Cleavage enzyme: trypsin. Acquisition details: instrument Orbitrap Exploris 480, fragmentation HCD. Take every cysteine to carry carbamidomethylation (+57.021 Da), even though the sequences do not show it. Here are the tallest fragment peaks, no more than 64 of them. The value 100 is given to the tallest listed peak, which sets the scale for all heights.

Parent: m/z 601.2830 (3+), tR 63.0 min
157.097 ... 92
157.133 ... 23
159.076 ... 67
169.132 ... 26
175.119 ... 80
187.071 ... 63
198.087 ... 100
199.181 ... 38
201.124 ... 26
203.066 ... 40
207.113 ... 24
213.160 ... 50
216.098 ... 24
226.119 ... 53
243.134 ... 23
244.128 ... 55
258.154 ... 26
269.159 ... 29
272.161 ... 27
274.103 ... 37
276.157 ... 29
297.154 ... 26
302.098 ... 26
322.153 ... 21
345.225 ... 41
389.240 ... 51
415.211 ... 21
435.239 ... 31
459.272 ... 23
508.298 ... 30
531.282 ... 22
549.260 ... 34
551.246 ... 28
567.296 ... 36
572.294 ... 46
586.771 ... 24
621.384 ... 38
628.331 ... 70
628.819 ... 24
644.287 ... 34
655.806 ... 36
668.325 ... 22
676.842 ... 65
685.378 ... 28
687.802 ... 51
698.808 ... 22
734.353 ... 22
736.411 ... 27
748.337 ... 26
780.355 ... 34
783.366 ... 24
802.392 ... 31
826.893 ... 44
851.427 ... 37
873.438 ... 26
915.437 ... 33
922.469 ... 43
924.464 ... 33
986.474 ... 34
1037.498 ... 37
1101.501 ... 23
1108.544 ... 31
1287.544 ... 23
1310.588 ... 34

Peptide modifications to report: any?
Yes, it is modified: oxidation on M16.

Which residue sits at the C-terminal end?
Arginine, R.

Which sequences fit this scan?
- VGSALSDADADDLHLM[+15.9949]R, probability 99%

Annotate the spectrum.
y1: 175.119
y2: 322.153
y3: 435.239
y4: 572.294
y5: 685.378
y7: 915.437
y8: 986.474
y9: 1101.501
y9 2+: 551.246
y10 2+: 586.771
y11: 1287.544
y11 2+: 644.287
y12 2+: 687.802
b2: 157.097
b3: 244.128
y2-CH4SO: 258.154
y4-CH4SO: 508.298
y5-CH4SO: 621.384
y6-CH4SO: 736.411
y8-CH4SO: 922.469
y9-CH4SO: 1037.498
y10-CH4SO: 1108.544
y12-CH4SO: 1310.588
b3-H2O: 226.119
b4-H2O: 297.154
int(GSA-H2O): 198.087
int(GSA): 216.098
int(SAL): 272.161
int(SDA): 274.103
int(DAD): 302.098

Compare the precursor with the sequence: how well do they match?
Calculated m/z: 601.2844; error: -2.2 ppm.

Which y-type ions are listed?
y1, y2, y3, y4, y5, y7, y8, y9, y10, y11 and y12.

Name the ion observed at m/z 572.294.
m/z 572.294 is due to y4, that is, the last 4 residues (HLMR), charge 1+.